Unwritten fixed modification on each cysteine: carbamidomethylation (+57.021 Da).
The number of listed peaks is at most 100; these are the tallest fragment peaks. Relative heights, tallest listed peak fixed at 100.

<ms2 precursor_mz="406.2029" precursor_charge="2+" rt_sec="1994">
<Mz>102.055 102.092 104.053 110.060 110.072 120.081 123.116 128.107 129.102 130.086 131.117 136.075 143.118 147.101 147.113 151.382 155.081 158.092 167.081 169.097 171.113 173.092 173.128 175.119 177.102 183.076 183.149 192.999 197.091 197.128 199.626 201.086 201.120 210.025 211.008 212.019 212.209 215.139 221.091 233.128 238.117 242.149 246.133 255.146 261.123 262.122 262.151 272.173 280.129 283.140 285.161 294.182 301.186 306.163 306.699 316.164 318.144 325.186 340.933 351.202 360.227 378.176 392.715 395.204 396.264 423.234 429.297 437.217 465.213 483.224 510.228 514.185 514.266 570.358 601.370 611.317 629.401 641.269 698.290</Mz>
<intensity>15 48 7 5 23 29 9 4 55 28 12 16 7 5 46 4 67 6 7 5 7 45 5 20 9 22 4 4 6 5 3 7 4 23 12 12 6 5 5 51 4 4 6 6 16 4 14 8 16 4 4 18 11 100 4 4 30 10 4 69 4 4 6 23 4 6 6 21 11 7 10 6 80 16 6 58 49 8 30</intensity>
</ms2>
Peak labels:
147.113 → y1
294.182 → y2
351.202 → y3
514.266 → y4
611.317 → y5
306.163 → y5²⁺
201.086 → b2
129.102 → y1-H2O
130.086 → y1-NH3
183.076 → b2-H2O
280.129 → b3-H2O
102.055 → a1
173.092 → a2
169.097 → int. AP
221.091 → int. YG
233.128 → int. PY-CO
261.123 → int. PY
318.144 → int. PYG
465.213 → int. PYGF
120.081 → imm. F
136.075 → imm. Y
Match: EAPYGFK
Posterior probability: 0.95
Modified residues: none; Calculated monoisotopic mass: 810.3912 Da; Error: +0.1 ppm; Share of listed intensity explained: 54%; Precursor neutral mass: 810.391 Da; Order not fixed by the main ion series: E1-A2

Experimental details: The digest was prepared with trypsin.